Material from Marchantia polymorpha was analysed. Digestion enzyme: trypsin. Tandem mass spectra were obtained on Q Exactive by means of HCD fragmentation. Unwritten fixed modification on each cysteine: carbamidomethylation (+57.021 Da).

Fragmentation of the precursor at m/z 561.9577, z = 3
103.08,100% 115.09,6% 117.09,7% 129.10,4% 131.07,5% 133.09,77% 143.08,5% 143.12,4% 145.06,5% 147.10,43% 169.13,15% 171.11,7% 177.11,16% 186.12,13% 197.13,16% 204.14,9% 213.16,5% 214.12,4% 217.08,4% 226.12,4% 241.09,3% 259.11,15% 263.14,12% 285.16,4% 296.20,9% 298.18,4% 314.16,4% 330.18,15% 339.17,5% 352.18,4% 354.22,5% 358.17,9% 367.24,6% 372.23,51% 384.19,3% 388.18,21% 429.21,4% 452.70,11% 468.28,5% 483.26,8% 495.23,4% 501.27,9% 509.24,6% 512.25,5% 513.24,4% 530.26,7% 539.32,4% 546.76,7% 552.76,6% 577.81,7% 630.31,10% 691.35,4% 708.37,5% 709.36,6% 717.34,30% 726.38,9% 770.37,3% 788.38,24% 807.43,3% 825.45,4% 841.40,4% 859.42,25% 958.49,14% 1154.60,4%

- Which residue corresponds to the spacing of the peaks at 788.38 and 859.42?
  Measured gap 71.04 versus residue mass 71.04: a match to alanine (A).

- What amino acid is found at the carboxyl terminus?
  It is lysine (K).

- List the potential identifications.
  GSNVATPVVAASEEPAGK
Probability: 0.99

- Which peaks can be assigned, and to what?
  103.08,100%[unknown] 115.09,6%[unknown] 117.09,7%[unknown] 129.10,4%[y1-H2O] 131.07,5%[unknown] 133.09,77%[unknown] 143.08,5%[unknown] 143.12,4%[unknown] 145.06,5%[b2] 147.10,43%[unknown] 169.13,15%[unknown] 171.11,7%[unknown] 177.11,16%[unknown] 186.12,13%[y2-H2O] 197.13,16%[unknown] 204.14,9%[y2] 213.16,5%[unknown] 214.12,4%[unknown] 217.08,4%[unknown] 226.12,4%[internal PAG] 241.09,3%[b3-H2O] 259.11,15%[b3] 263.14,12%[unknown] 285.16,4%[internal NVA] 296.20,9%[internal PVV] 298.18,4%[internal TPV] 314.16,4%[unknown] 330.18,15%[a4] 339.17,5%[unknown] 352.18,4%[unknown] 354.22,5%[y4-H2O] 358.17,9%[b4] 367.24,6%[internal PVVA] 372.23,51%[y4] 384.19,3%[unknown] 388.18,21%[unknown] 429.21,4%[b5] 452.70,11%[unknown] 468.28,5%[unknown] 483.26,8%[y5-H2O] 495.23,4%[unknown] 501.27,9%[y5] 509.24,6%[unknown] 512.25,5%[b6-H2O] 513.24,4%[unknown] 530.26,7%[b6] 539.32,4%[unknown] 546.76,7%[unknown] 552.76,6%[unknown] 577.81,7%[y12++] 630.31,10%[y6] 691.35,4%[unknown] 708.37,5%[b8-H2O] 709.36,6%[b8-NH3] 717.34,30%[y7] 726.38,9%[b8] 770.37,3%[y8-H2O] 788.38,24%[y8] 807.43,3%[unknown] 825.45,4%[b9] 841.40,4%[y9-H2O] 859.42,25%[y9] 958.49,14%[y10] 1154.60,4%[unknown]

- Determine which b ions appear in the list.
  b2, b3, b4, b5, b6, b8 and b9.

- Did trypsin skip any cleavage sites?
  There are none.

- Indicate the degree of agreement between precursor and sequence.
  m/z (calc) = 561.9565; error = +2.2 ppm.

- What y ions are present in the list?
  y2, y4, y5, y6, y7, y8, y9, y10 and y12.